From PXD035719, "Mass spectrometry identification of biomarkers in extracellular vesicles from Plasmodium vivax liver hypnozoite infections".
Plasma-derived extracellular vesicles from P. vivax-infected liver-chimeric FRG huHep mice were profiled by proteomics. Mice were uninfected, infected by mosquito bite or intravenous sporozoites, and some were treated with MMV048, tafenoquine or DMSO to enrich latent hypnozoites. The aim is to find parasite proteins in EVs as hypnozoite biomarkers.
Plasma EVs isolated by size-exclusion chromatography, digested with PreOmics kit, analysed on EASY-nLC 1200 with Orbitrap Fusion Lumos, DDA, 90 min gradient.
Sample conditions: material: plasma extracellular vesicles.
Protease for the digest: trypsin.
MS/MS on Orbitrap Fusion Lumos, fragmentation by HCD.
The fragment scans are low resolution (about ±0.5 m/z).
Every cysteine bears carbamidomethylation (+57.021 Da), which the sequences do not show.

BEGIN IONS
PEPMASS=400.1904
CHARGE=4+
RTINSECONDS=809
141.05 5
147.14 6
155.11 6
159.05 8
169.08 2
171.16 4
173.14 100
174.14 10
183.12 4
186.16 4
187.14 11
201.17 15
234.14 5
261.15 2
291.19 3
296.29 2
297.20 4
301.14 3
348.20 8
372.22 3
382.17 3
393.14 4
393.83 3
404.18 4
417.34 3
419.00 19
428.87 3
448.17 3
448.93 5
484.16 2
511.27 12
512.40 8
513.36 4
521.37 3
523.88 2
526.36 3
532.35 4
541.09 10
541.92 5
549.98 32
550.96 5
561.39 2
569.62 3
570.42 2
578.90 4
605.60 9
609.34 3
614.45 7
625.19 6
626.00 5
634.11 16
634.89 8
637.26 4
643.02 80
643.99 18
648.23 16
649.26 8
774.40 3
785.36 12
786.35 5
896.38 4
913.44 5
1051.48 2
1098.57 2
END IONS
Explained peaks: y1 at 147.14, a2 at 173.14, b2-H2O at 183.12, b2 at 201.17, y2 at 234.14, y3 at 291.19, b3-H2O at 296.29, y4 at 348.20, y5 at 511.27, y9 2+ at 521.37, y10-H2O 2+ or y10-NH3 2+ at 541.09, y10 2+ at 549.98, y11-H2O 2+ or y11-NH3 2+ at 605.60, y11 2+ at 614.45, y12-H2O 2+ or y12-NH3 2+ at 634.11, y12 2+ at 643.02, y6 at 648.23, y6 isotope at 649.26, y7 at 785.36, y7 isotope at 786.35, y8-NH3 at 896.38, y8 at 913.44, y10 at 1098.57
Top candidate: LSIGEGQQHHM(diox)GGSK
Posterior probability: 0.90
Not ruled out: none
PTMs: dioxidation on M11 | Calculated monoisotopic mass: 1596.7315 Da | Error: +0.7 ppm | Matched intensity: 64% | Backbone bonds with an ion: 13 of 14 | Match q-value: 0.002